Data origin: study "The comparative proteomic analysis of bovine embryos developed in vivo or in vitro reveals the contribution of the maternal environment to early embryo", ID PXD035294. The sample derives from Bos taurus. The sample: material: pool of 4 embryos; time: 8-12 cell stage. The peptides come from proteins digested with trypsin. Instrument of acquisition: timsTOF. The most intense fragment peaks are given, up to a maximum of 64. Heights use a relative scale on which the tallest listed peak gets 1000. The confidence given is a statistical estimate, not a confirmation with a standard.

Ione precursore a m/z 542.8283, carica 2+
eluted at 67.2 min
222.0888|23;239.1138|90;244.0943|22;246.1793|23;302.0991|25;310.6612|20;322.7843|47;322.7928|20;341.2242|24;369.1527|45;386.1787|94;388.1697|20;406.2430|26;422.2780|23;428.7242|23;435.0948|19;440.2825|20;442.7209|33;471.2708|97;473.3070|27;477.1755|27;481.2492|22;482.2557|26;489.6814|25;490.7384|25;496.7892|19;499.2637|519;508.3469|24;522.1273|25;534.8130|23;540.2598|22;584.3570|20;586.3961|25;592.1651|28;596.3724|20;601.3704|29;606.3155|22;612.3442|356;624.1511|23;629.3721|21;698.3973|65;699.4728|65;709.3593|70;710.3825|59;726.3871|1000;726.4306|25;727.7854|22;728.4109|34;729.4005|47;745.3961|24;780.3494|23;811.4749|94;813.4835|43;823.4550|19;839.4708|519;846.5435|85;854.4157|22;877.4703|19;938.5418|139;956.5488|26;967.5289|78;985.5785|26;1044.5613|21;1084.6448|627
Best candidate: HTFRRIVR (85%)
Mods: none
Theoretical neutral mass: 1083.6414 Da
Error: +0.6 ppm
Explained intensity: 22%
Bonds covered: 4 of 7
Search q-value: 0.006
Neutral mass: 1083.642 Da
Order not fixed by the main ion series: H1-T2, V7-R8
Ions assigned: 699.4728 [y5] | 846.5435 [y6] | 239.1138 [b2] | 386.1787 [b3] | 698.3973 [b5] | 811.4749 [b6] | 406.2430 [b6(2+)] | 1084.6448 [p]